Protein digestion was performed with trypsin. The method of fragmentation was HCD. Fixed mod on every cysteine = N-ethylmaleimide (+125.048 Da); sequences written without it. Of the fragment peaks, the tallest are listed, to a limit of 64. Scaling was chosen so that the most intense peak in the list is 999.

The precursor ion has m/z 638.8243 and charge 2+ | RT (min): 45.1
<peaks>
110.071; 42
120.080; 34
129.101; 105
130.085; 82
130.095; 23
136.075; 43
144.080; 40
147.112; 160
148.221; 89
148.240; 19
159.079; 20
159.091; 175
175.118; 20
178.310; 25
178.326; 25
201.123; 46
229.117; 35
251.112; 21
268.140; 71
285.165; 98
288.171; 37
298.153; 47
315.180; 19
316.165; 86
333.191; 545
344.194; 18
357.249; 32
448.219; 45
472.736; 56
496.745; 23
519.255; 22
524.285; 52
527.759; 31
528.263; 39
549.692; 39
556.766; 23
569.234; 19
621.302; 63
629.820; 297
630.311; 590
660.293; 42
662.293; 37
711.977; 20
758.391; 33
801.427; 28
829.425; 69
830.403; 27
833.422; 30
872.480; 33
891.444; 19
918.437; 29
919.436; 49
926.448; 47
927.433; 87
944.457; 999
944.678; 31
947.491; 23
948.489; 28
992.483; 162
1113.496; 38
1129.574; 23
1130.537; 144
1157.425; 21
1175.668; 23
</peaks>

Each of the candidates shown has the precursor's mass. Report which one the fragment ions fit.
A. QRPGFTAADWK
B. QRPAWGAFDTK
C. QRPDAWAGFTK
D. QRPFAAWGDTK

A (QRPGFTAADWK). The counts of b and y ions that match are 12 for A, 6 for B, 6 for C and 6 for D.

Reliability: near certain
Peaks accounted for: 147.112 y1 | 333.191 y2 | 448.219 y3 | 519.255 y4 | 992.483 y9 | 496.745 y9(2+) | 285.165 b2 | 758.391 b7 | 829.425 b8 | 944.457 b9 | 472.736 b9(2+) | 1130.537 b10 | 129.101 y1-H2O | 130.085 y1-NH3 | 315.180 y2-H2O | 316.165 y2-NH3 | 268.140 b2-NH3 | 926.448 b9-H2O | 927.433 b9-NH3 | 556.766 b10-H2O(2+) | 629.820 p-H2O(2+) | 630.311 p-NH3(2+) | 120.080 imm(F) | 159.091 imm(W)